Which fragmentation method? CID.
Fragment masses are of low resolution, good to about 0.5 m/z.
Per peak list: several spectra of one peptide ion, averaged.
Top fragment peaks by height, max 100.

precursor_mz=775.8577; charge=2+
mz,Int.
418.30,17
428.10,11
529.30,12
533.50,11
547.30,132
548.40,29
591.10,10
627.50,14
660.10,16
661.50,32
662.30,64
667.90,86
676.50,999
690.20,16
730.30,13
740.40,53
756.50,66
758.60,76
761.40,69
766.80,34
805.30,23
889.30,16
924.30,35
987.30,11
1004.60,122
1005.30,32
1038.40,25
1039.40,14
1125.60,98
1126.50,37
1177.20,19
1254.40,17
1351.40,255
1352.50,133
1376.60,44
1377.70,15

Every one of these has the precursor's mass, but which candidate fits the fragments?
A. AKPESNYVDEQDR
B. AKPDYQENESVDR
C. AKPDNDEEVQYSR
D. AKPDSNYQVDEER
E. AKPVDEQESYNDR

A
b and y ions with a match: 15 for A, 6 for B, 7 for C, 7 for D and 6 for E.

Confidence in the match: 99%
Explained peaks: 676.50 -> y11++, 1351.40 -> y11, 1352.50 -> y11 isotope, 547.30 -> y4, 1004.60 -> b9, 1125.60 -> y9, 761.40 -> y6, 662.30 -> y5, 740.40 -> y12++, 1376.60 -> b12, 1126.50 -> y9 isotope, 924.30 -> y7, 766.80 -> p-H2O++, 548.40 -> y4 isotope, 1038.40 -> y8, 418.30 -> y3, 1377.70 -> b12 isotope, 1039.40 -> y8 isotope